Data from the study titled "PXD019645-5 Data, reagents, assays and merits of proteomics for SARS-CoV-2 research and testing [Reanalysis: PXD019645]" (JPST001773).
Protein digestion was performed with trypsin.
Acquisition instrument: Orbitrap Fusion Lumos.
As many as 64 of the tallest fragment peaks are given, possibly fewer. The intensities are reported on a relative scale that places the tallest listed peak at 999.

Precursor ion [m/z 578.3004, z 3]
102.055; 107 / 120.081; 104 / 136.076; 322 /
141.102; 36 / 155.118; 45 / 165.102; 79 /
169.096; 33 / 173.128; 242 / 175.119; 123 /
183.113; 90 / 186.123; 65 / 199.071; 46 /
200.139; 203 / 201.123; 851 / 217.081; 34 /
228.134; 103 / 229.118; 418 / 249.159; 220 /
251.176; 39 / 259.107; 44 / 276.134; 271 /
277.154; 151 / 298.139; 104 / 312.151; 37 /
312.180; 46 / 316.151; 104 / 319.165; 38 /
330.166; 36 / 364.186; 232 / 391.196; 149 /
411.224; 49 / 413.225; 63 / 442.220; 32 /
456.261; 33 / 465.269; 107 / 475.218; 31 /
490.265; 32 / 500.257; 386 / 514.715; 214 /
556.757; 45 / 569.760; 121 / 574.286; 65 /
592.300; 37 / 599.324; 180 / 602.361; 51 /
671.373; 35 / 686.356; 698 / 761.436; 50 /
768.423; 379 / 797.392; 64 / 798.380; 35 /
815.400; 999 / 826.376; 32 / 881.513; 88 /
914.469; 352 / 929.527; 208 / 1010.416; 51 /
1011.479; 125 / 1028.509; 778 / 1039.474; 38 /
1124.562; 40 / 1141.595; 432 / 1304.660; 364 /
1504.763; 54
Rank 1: VESIYLNVESVSTHR [99%]
Formula: C75H121N21O26; Calculated monoisotopic mass: 1731.8792 Da; Share of listed intensity explained: 75%; Bonds covered: 13 of 14; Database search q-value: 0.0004; Measured neutral mass: 1731.879 Da
Ion assignments: 175.119 y1, 312.180 y2, 413.225 y3, 500.257 y4, 599.324 y5, 686.356 y6, 815.400 y7, 914.469 y8, 1028.509 y9, 1141.595 y10, 1304.660 y11, 1504.763 y13, 229.118 b2, 316.151 b3, 592.300 b5, 797.392 y7-H2O, 798.380 y7-NH3, 1011.479 y9-NH3, 1124.562 y10-NH3, 298.139 b3-H2O, 411.224 b4-H2O, 574.286 b5-H2O, 201.123 a2, 199.071 int ES-H2O, 200.139 int LN-CO, 217.081 int ES, 228.134 int LN, 249.159 int IY-CO, 277.154 int IY, 330.166 int ESI, 364.186 int SIY, 391.196 int YLN, 490.265 int YLNV, 102.055 imm E, 136.076 imm Y